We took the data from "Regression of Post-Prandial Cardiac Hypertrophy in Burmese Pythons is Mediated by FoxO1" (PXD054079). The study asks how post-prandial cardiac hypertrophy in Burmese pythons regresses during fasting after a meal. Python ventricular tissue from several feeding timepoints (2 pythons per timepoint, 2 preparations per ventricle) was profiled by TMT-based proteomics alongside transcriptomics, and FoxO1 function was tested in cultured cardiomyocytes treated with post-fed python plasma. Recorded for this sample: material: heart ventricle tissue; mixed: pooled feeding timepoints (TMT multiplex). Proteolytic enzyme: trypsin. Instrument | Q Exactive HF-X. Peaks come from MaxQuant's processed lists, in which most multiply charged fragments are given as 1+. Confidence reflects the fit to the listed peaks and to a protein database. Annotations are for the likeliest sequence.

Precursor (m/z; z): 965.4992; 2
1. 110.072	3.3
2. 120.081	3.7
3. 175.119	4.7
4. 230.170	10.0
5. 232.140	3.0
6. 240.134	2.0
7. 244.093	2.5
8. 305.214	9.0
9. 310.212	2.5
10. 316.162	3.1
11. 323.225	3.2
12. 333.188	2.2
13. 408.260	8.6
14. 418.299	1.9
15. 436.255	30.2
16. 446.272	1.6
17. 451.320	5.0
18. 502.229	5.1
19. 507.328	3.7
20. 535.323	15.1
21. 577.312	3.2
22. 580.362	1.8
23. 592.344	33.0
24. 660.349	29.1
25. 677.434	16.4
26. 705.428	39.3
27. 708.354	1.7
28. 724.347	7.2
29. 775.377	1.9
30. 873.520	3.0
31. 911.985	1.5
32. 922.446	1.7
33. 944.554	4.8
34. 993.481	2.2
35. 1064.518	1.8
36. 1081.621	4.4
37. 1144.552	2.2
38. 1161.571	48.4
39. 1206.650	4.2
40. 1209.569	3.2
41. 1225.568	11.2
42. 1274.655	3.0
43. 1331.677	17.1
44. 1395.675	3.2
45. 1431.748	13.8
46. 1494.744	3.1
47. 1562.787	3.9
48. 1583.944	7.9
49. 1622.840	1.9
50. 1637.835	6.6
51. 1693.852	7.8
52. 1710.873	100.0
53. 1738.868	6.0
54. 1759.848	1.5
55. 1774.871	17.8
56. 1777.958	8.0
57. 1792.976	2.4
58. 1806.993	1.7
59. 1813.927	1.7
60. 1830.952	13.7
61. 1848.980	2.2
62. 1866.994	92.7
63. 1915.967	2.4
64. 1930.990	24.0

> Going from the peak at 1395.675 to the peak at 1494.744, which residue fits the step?
The match is valine (V): gap 99.069, residue mass 99.068.

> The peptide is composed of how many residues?
Number of residues: 15.

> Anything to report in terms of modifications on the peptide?
Yes. Modification entry: a TMTpro tag on the N-terminus and oxidation on M10.

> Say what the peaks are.
120.081 = imm(F), 175.119 = y1, 232.140 = y2, 240.134 = PAA internal, 305.214 = whole tag, 316.162 = y3-NH3, 333.188 = y3, 408.260 = a1, 436.255 = b1, 446.272 = y4, 502.229 = PAAFD internal, 507.328 = a2, 535.323 = b2, 577.312 = y5, 592.344 = b3, 660.349 = y6-CH4SO, 677.434 = a4, 705.428 = b4, 724.347 = y6, 775.377 = y7-CH4SO, 873.520 = b6, 922.446 = y8-CH4SO, 944.554 = b7, 993.481 = y9-CH4SO, 1064.518 = y10-CH4SO, 1161.571 = y11-CH4SO, 1206.650 = b9, 1225.568 = y11, 1274.655 = y12-CH4SO, 1331.677 = y13-CH4SO, 1395.675 = y13, 1494.744 = y14

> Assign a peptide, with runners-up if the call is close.
(tmtpro)-MVGIPAAFDM(ox)MLTGR
Confidence in the match: 0.95

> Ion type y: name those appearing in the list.
y1, y2, y3, y4, y5, y6, y11, y13 and y14.

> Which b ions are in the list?
b1, b2, b3, b4, b6, b7 and b9.